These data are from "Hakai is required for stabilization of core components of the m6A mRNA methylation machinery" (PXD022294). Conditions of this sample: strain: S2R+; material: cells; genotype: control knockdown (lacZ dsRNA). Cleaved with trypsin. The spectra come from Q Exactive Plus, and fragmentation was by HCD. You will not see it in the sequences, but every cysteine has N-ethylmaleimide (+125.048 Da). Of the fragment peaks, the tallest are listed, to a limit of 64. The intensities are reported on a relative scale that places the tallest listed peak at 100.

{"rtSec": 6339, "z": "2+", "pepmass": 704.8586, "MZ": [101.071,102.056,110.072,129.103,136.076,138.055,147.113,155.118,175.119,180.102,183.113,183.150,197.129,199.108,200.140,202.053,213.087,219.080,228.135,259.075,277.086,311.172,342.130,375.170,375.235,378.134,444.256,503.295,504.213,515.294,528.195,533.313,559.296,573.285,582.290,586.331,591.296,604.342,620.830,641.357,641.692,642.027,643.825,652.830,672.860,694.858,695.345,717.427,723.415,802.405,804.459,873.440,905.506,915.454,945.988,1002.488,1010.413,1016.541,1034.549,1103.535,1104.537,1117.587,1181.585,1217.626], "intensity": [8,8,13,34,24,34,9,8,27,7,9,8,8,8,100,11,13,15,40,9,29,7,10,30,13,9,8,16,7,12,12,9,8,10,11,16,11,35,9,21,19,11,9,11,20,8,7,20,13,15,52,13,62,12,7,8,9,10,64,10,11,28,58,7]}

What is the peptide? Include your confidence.
  NIM(ox)ETSLTQSLR | 99%

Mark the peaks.
| m/z | ion |
|---|---|
| 200.140 | a2 |
| 1034.549 | y9 |
| 905.506 | y8 |
| 1181.585 | y10 |
| 804.459 | y7 |
| 228.135 | b2 |
| 604.342 | y5 |
| 375.170 | b3 |
| 277.086 | M(ox)E internal |
| 1117.587 | y10-64 |
| 175.119 | y1 |
| 717.427 | y6 |
| 672.860 | precursor-64^2+ |
| 586.331 | y5-18 |
| 503.295 | y4 |
| 375.235 | y3 |
| 582.290 | y10-18^2+ |
| 591.296 | y10^2+ |
| 1016.541 | y9-18 |
| 378.134 | M(ox)ET internal |
| 259.075 | M(ox)E-18 internal |
| 559.296 | y10-64^2+ |
| 444.256 | y8-18^2+ |
| 102.056 | E immonium |
| 101.071 | Q immonium |
| 504.213 | b4 |
| 311.172 | b3-64 |

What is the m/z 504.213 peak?
For m/z 504.213, the assignment is b4: the first 4 residues (NIME), charge 1+.